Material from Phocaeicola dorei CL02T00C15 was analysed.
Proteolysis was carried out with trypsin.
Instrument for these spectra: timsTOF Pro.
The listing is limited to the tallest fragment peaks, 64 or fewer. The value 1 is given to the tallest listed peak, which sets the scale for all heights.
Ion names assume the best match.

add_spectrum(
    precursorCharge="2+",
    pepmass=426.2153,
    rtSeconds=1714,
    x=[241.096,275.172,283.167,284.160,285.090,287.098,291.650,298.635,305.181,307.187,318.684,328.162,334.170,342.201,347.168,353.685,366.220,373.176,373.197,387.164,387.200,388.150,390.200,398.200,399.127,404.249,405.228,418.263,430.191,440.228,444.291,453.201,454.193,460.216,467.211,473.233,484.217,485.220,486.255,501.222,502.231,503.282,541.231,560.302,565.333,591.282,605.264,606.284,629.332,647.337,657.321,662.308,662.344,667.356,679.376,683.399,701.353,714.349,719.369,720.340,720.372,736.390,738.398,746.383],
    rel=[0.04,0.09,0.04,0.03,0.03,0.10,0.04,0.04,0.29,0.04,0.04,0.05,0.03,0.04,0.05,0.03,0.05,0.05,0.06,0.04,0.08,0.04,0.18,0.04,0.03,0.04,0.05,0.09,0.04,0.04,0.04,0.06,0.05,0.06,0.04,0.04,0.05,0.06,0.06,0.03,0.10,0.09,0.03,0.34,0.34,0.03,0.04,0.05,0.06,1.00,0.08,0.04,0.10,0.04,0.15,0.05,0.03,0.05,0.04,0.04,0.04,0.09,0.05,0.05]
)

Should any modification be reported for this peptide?
No.

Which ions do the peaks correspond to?
y5++ at 283.167, b3+ at 287.098, y3+ at 305.181, y4+ at 418.263, y5+ at 565.333, y6-NH3+ at 662.344, y6+ at 679.376, y7-NH3+ at 719.369, y7+ at 736.390

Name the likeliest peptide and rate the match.
DGNFITGK
Confidence: near certain

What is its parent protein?
DJ-1/PfpI family protein (FSA04_13895, A0A5C6K726), residues 143 to 150; it is shared, with other genes numbering 2.